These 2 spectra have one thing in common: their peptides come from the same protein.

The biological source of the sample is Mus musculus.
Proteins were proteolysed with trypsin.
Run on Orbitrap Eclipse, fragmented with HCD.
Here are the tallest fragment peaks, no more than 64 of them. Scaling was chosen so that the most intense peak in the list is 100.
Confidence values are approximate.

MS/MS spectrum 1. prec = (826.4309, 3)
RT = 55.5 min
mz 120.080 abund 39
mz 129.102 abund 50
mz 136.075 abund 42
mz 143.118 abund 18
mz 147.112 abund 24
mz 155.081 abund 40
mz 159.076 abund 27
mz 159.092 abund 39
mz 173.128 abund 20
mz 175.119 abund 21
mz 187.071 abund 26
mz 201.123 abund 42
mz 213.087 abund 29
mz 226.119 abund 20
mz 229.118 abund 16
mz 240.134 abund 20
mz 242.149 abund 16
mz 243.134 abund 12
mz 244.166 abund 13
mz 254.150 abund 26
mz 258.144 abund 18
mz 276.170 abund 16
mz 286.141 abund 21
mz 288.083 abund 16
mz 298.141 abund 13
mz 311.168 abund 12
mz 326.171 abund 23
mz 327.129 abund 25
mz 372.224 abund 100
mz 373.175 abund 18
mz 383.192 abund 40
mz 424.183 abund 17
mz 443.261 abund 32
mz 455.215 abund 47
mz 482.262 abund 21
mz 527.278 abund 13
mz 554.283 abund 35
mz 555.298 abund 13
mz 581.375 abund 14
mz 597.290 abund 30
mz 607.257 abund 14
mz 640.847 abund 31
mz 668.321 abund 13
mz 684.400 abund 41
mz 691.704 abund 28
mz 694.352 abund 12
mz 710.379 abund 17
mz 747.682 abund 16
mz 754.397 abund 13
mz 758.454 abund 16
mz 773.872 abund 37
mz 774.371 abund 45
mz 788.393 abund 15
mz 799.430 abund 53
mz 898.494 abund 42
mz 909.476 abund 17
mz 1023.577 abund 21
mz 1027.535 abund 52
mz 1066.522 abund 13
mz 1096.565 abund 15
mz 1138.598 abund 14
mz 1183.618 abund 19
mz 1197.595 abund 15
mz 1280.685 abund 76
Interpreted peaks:
mz,ion
129.102,y1-H2O
147.112,y1
155.081,internal-PG
159.076,a2
187.071,b2
201.123,y2-NH3
213.087,internal-PD
226.119,internal-APG
229.118,internal-EV
242.149,internal-IQ
243.134,internal-LE
254.150,internal-PGV
258.144,a3
286.141,b3
326.171,internal-PDL
372.224,y4
373.175,b4
383.192,internal-PGVE
443.261,y5
455.215,internal-PDLE
482.262,internal-PGVEV
554.283,y6-NH3
555.298,y11-NH3++
597.290,internal-PGVEVD
640.847,y13++
684.400,y7
799.430,y8
898.494,y9
1027.535,y10
1066.522,b11-H2O
1096.565,y22++
1183.618,y12
1197.595,b12
1280.685,y13
Match: GEVSAPDLEVSLPGVEVDIQAPGAK - 0.99

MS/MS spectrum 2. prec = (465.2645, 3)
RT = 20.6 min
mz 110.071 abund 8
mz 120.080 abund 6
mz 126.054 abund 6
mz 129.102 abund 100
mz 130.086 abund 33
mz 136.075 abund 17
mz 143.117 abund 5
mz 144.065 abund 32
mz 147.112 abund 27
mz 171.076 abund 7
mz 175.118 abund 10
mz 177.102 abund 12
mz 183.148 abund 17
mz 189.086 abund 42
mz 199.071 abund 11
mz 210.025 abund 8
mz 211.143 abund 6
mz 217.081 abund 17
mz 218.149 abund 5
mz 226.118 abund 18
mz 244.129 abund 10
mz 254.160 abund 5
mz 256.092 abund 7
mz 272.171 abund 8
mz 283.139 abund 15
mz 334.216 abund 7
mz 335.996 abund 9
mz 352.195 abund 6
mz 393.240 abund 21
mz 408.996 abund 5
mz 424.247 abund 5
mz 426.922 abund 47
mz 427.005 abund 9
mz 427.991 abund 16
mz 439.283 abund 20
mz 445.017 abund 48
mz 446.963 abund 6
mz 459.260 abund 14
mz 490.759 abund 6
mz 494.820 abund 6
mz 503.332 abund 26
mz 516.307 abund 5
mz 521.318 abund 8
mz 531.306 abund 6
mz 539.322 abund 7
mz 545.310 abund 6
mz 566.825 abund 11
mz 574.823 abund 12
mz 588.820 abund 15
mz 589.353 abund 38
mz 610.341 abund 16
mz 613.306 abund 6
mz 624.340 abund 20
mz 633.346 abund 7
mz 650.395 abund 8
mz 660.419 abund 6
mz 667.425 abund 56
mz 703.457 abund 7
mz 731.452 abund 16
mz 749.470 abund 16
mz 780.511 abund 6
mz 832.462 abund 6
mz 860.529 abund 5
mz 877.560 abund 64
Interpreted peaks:
mz,ion
129.102,y1-H2O
130.086,y1-NH3
147.112,y1
183.148,internal-PI-CO
189.086,a2
199.071,b2-H2O
211.143,internal-PI
217.081,b2
218.149,y2
244.129,internal-DK
254.160,internal-PR
256.092,b3-H2O
334.216,y6++
393.240,y11+++
426.922,y12+++
439.283,y8++
459.260,precursor-H2O+++
490.759,b9++
494.820,y9-NH3++
503.332,y9++
521.318,internal-PRPVA
588.820,b11++
589.353,y11++
624.340,b12++
650.395,y6-NH3
660.419,internal-PIPRPV
667.425,y6
780.511,y7
860.529,y8-NH3
877.560,y8
Match: DTGDKPIPRPVAK - 0.99

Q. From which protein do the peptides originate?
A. AHNAK nucleoprotein 2 (Ahnak2, A0A7N9VR94).